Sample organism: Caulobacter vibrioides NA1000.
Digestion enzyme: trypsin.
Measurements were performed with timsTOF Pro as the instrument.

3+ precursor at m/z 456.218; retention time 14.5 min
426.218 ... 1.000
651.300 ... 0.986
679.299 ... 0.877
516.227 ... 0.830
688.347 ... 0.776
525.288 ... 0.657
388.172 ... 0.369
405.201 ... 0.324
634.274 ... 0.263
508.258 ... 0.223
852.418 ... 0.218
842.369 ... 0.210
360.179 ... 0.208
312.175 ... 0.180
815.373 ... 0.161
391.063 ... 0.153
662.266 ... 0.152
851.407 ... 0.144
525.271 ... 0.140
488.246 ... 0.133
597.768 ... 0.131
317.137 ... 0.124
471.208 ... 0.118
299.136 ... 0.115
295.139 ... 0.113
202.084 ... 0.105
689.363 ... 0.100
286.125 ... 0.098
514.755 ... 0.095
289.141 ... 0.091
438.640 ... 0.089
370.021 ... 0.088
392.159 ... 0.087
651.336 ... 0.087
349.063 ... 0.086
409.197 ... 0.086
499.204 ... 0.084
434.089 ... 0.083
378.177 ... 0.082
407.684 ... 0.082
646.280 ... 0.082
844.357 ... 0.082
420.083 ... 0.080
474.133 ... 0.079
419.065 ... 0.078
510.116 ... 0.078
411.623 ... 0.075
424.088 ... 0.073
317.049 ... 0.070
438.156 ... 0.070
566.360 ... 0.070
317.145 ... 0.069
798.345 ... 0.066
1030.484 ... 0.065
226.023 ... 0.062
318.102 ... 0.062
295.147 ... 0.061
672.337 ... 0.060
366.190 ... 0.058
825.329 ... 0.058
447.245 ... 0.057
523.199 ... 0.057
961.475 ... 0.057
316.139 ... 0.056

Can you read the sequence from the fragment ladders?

The precursor sits at m/z 456.218 with charge 3+, so the neutral mass is 1365.632 Da.

y fragments, read from the C-terminus, starting with one water and one proton (19.018):
y2 312.175: +293.157 = perhaps H + R (order unknown)
y3 426.218: +114.043 = N
y4 525.288: +99.070 = V
y5 688.347: +163.059 = Y
y6 851.407: +163.060 = Y
Last y -> MH+ (whole peptide): 515.23 = an unresolved gap

The b ions, taken from the N-terminus, build up from a proton (1.007):
b2 317.137: +316.130 = perhaps C(+57.02) + R (order unknown)
b3 388.172: +71.035 = A
b4 516.227: +128.055 = Q
b5 679.299: +163.072 = Y
b6 842.369: +163.070 = Y

These steps get as far as <316.130>AQYYVN<293.157>, leaving the gaps open.

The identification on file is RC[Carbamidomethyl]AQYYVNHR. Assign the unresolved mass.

Gap 316.130 -> RC[Carbamidomethyl] (316.132)
Gap 293.157 -> HR (293.160)
The whole peptide comes to 1365.636 Da, against 1365.632 measured.

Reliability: almost certain
Explained peaks: a2 = 289.141; y2-NH3 = 295.147; y2 = 312.175; b2 = 317.137; a3 = 360.179; b3 = 388.172; y3-NH3 = 409.197; y3 = 426.218; b7²⁺ = 471.208; b4-NH3 = 499.204; y4-NH3 = 508.258; b4 = 516.227; y4 = 525.288; a5 = 651.300; b5-NH3 = 662.266; b5 = 679.299; y5 = 688.347; b6-NH3 = 825.329; b6 = 842.369; y6 = 851.407